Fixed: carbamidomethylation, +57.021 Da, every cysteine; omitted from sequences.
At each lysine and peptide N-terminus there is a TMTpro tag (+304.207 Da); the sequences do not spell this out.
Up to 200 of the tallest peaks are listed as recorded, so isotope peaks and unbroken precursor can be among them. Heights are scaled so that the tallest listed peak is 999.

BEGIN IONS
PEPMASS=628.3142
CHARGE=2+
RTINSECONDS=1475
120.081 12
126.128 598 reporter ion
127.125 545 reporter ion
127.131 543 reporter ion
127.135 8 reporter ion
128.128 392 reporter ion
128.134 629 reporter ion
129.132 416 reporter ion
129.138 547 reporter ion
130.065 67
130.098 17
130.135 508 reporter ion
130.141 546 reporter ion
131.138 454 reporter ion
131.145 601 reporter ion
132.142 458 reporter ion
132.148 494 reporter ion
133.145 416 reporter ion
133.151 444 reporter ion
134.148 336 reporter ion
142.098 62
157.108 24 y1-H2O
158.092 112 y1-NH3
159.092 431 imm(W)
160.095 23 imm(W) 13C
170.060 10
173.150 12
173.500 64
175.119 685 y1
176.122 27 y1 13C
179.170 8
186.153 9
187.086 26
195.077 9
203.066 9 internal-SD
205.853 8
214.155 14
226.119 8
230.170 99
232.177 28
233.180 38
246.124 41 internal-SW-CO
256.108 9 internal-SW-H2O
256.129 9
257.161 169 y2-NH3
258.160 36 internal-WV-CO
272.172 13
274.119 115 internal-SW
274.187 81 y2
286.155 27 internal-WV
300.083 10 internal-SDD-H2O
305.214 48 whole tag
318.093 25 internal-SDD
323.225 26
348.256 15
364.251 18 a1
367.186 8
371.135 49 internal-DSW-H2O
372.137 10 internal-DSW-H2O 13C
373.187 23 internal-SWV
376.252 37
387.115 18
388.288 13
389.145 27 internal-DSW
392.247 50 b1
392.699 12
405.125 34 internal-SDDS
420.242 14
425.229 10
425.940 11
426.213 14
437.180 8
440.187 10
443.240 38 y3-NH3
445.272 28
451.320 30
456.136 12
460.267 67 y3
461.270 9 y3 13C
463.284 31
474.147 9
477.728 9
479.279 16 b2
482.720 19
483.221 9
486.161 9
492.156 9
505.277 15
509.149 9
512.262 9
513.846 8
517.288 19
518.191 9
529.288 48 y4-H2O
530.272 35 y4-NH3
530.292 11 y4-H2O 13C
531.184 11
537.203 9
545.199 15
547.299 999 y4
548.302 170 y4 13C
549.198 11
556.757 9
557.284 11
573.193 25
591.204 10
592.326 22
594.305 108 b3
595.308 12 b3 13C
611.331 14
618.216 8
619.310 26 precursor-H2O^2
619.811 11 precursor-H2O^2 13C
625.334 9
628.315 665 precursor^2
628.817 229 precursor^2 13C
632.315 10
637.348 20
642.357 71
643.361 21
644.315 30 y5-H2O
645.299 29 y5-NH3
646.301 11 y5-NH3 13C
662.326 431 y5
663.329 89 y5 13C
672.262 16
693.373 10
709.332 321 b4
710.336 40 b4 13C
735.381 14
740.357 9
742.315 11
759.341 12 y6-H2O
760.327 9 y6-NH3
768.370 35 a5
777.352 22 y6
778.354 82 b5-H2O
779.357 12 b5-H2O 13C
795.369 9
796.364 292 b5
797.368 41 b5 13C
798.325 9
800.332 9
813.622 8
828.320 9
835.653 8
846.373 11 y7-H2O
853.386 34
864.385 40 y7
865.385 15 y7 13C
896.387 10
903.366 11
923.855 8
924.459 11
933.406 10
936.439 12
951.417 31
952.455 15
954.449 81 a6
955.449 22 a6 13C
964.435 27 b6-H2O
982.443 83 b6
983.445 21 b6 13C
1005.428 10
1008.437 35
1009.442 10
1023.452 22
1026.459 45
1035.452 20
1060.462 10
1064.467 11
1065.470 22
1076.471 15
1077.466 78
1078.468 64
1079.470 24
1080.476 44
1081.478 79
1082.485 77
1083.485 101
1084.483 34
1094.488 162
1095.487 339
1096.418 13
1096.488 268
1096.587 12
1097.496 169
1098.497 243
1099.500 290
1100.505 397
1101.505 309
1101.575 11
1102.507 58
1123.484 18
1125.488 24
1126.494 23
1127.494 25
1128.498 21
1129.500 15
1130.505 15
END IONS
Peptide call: SSDDSWVR
Probability: 0.99
Other candidates: nothing close
Mass error: -2.1 ppm
Matched intensity: 76%
Backbone bonds with an ion: 7 of 7
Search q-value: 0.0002
Source protein: Rab11 family-interacting protein 5 (Rab11fip5, A0A0G2K1W1)
Measured neutral mass: 1254.614 Da
Stretches of unproven order: none

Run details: The origin of the sample is Rattus norvegicus. Conditions of this sample: material: whole brain. Enzyme used for proteolysis: trypsin. Acquisition: HCD on Orbitrap Fusion.